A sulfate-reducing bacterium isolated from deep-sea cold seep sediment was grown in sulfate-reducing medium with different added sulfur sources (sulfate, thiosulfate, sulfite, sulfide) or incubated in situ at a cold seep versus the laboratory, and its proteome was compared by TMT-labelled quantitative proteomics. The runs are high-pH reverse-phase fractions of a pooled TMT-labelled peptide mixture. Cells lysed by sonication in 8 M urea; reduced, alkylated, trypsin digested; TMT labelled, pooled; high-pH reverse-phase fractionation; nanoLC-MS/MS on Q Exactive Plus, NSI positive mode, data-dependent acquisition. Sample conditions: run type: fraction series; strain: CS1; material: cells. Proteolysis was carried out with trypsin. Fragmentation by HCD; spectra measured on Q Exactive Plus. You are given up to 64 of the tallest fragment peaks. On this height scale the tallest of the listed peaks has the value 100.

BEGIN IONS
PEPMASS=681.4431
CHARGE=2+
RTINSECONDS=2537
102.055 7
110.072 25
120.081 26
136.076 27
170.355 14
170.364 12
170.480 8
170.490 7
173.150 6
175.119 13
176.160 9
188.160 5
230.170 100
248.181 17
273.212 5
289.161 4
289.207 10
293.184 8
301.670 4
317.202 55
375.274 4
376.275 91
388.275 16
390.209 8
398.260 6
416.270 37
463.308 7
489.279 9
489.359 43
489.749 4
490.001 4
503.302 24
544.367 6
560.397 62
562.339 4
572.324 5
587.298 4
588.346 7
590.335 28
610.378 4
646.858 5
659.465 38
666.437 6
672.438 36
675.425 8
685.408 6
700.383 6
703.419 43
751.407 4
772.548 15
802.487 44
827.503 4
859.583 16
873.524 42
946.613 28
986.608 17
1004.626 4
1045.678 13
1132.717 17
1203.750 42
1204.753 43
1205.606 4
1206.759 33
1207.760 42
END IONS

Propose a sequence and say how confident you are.
[+229.1629]-SVSSLVALK[+229.1629]
Match confidence: firm, 99%

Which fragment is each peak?
376.275 -> y1 +K[+229.1629]; 489.359 -> y2 +L; 560.397 -> y3 +A; 659.465 -> y4 +V; 772.548 -> y5 +L; 859.583 -> y6 +S; 946.613 -> y7 +S; 1045.678 -> y8 +V; 317.202 -> b1 +[+229.1629]-S; 416.270 -> b2 +V; 503.302 -> b3 +S; 590.335 -> b4 +S; 703.419 -> b5 +L; 802.487 -> b6 +V; 873.524 -> b7 +A; 986.608 -> b8 +L; 398.260 -> b2-H2O; 572.324 -> b4-H2O; 685.408 -> b5-H2O; 289.207 -> a1; 388.275 -> a2; 562.339 -> a4; 675.425 -> a5; 672.438 -> p-H2O++; 230.170 -> cleaved tag